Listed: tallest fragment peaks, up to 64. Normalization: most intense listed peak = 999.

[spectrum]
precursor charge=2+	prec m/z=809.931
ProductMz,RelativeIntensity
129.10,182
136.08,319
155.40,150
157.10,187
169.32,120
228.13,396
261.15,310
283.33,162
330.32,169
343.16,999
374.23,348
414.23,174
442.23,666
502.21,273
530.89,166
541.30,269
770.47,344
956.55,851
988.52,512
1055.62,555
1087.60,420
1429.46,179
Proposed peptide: INDFNGILTVNDRK [90%]
Theoretical neutral mass: 1617.8475 Da | Share of listed intensity explained: 35% | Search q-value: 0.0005 | Source protein: AsmA protein (SAMN05444388_104405, A0A1M5N355) | Residues: 837-850 | Order taken from the database: I1-N2, F4-T9, N11-K14
Peak identities: 228.13 [b2+], 343.16 [b3+], 988.52 [b9+], 1087.60 [b10+], 129.10 [y1-H2O+], 414.23 [y7-H2O++]

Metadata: This one is from Flavobacterium johnsoniae. Cells cross-linked with DSSO, lysed in DDM, anti-GFP agarose pull-down, short SDS-PAGE stacking, in-gel trypsin digest; nanoLC C18 50 cm, Q Exactive Plus, data-dependent top-10 HCD, label-free quantification. Conditions of this sample: strain: CJ1827 (streptomycin-resistant derivative of ATCC 17061); material: cell lysate; medium: Casitone Yeast Extract (CYE); extract: anti-GFP co-immunoprecipitation after DSSO cross-linking. The peptides come from proteins digested with trypsin. Analysis was carried out on Q Exactive Plus. Charge deconvolution was applied to those fragments whose charge was readable.